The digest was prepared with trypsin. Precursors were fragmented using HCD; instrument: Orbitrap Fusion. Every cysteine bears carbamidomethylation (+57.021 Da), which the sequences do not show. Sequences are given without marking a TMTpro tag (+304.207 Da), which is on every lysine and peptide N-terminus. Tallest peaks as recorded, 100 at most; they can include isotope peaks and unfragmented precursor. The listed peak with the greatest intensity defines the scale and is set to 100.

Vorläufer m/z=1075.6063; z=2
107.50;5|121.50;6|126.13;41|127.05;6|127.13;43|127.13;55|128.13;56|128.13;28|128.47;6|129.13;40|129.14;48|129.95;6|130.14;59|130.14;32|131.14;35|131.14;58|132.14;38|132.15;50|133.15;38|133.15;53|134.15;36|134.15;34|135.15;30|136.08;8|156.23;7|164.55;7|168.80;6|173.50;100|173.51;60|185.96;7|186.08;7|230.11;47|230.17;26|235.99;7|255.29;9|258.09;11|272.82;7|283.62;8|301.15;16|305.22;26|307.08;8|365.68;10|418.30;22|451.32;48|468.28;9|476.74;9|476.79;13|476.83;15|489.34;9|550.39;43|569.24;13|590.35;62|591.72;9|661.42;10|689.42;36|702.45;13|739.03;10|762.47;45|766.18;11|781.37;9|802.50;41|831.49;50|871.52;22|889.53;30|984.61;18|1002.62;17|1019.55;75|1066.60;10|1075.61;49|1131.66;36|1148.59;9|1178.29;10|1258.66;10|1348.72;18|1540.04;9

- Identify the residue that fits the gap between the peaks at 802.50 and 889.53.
  A difference of 87.03 is observed; it matches serine (S), residue mass 87.03.

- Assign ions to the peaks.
  451.32 y1, 550.39 y2, 762.47 y4, 1019.55 y6, 1148.59 y7, 1348.72 y9, 418.30 b1, 590.35 b3, 689.42 b4, 802.50 b5, 889.53 b6, 1002.62 b7, 1131.66 b8, 871.52 b6-18, 984.61 b7-18, 661.42 a4, 1066.60 precursor-18^2, 1075.61 precursor^2, 258.09 int PC, 569.24 int PCPDV, 305.22 cleaved tag, 126.13 reporter ion, 127.13 reporter ion, 127.13 reporter ion, 128.13 reporter ion, 128.13 reporter ion, 129.13 reporter ion, 129.14 reporter ion, 130.14 reporter ion, 130.14 reporter ion, 131.14 reporter ion, 131.14 reporter ion, 132.14 reporter ion, 132.15 reporter ion, 133.15 reporter ion, 133.15 reporter ion, 134.15 reporter ion, 134.15 reporter ion, 135.15 reporter ion

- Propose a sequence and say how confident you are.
    LGDVISIQ(deam)PCPDVK [secure, 99%]

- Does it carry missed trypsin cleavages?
  It has none.